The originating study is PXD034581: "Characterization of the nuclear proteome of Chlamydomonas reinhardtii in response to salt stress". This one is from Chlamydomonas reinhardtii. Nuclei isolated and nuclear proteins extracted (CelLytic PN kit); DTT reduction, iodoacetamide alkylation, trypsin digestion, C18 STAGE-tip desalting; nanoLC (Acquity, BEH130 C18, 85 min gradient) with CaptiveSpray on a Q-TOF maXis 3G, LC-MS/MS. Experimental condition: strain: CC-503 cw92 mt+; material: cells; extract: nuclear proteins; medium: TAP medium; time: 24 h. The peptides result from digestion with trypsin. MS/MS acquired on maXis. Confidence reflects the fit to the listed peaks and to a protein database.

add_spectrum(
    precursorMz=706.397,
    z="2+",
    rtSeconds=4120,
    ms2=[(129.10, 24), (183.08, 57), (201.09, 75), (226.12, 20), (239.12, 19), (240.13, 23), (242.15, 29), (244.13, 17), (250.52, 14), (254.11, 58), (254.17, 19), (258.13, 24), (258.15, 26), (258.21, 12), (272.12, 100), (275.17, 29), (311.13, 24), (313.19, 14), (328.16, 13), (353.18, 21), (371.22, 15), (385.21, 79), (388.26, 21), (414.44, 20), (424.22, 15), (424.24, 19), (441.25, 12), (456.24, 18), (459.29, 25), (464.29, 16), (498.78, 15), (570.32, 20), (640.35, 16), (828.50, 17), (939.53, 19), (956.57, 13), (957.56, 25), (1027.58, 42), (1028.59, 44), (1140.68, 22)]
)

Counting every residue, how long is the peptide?
13 residues in total.

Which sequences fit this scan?
(ac)-ASALAQQLQALQK [99%]

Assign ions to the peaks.
b3+ at 272.12, b4+ at 385.21, b2+ at 201.09, b3-H2O+ at 254.11, b2-H2O+ at 183.08, y9+ isotope at 1028.59, y9+ at 1027.58, y2+ at 275.17, y4+ at 459.29, y10+ at 1140.68, y3+ at 388.26, y5-NH3+ at 570.32, y8-NH3+ at 939.53, b5+ at 456.24, a3+ at 244.13, y7+ at 828.50, internal LAQ at 313.19

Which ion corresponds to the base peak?
m/z 272.12 is b3+: the first 3 residues (ASA), charge 1+.

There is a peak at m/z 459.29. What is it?
The peak at m/z 459.29 comes from y4+, that is, the last 4 residues (ALQK), charge 1+.